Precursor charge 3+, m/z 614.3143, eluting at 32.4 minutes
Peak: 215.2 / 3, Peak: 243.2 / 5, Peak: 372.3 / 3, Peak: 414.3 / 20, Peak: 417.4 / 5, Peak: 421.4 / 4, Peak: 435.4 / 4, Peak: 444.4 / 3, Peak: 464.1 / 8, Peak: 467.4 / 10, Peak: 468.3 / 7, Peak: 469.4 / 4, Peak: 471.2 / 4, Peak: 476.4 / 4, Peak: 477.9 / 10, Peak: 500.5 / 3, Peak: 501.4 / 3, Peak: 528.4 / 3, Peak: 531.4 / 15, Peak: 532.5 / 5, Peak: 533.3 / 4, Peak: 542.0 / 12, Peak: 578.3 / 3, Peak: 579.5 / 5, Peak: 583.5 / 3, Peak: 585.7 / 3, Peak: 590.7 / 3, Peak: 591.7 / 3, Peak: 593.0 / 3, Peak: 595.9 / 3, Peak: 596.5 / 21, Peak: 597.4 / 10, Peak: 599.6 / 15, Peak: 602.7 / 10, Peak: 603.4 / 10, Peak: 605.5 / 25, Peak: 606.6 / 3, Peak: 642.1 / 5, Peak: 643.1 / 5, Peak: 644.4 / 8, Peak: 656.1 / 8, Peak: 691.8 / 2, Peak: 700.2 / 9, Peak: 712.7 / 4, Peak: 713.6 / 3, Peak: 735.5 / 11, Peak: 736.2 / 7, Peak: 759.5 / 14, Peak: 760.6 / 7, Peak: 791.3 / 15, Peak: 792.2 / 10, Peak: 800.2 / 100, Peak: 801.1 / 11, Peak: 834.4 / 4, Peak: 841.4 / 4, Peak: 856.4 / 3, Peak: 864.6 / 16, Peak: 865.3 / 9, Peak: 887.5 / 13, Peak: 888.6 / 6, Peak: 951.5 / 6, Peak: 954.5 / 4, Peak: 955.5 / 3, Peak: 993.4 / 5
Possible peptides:
* IEEANRQIQDLNNQR (very strong, 99%)
Molecular formula: C74H125N27O28
Share of listed intensity explained: 52%
Bonds covered: 11 of 14
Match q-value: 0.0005
Source protein: Paramyosin (CGI_10025110, K1R1B3)
Residues: 280-294
Peak annotations: 800.2 is y13 2+, 864.6 is y14 2+, 599.6 is b10 2+, 531.4 is y4, 759.5 is y6, 887.5 is y7, 542.0 is b9 2+, 735.5 is y12 2+, 477.9 is b8 2+, 700.2 is y11 2+, 656.1 is b11 2+, 644.4 is y5, 760.6 is y6 M+1, 888.6 is y7 M+1, 417.4 is y3, 243.2 is b2, 532.5 is y4 M+1, 643.1 is y10 2+, 421.4 is b7 2+, 841.4 is b7, 954.5 is b8, 444.4 is y7 2+, 215.2 is a2, 955.5 is b8 M+1, 372.3 is b3

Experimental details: Derived from Magallana gigas. Sample conditions: material: gill mitochondria. The proteins were cleaved with trypsin. Precursor fragmentation: CID. Fragment m/z values are accurate only to about 0.5.